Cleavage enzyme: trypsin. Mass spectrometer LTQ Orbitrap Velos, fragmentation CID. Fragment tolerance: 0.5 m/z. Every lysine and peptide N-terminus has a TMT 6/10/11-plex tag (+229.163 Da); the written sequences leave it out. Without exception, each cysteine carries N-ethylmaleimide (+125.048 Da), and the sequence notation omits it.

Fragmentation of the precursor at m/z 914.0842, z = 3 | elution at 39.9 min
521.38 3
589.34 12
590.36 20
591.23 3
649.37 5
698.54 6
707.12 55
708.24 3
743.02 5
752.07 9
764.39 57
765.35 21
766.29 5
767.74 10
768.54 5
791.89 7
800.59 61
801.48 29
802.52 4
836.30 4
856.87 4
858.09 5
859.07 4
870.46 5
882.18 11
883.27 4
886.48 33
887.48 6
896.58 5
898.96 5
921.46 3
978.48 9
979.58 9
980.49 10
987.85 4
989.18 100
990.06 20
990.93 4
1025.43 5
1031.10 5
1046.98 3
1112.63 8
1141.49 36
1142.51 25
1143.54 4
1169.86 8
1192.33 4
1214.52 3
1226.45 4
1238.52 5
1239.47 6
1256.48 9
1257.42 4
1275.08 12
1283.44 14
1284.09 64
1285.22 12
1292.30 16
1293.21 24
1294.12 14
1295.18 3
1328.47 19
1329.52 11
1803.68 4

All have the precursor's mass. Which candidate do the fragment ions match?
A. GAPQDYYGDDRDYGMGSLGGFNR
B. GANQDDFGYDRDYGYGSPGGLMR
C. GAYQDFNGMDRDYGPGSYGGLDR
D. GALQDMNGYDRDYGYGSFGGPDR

Selected: C, GAYQDFNGMDRDYGPGSYGGLDR. Looking at matched b and y ions, we get 7 for A, 5 for B, 23 for C and 6 for D.

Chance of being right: 99%
Ions assigned:
mz,ion
989.18,y18++
800.59,b12++
764.39,b5 or y14++
707.12,y13++
1141.49,y11
1142.51,y11 13C
1328.47,b10
1283.44,b22++
1329.52,b10 13C
882.18,b13++
978.48,y10
1256.48,y12
1169.86,b20++
1112.63,b18++
1238.52,y12-H2O
1031.10,b17++
743.02,b11++
649.37,b4
1025.43,b7
1257.42,y12 13C
1192.33,y21++
521.38,b3
921.46,y9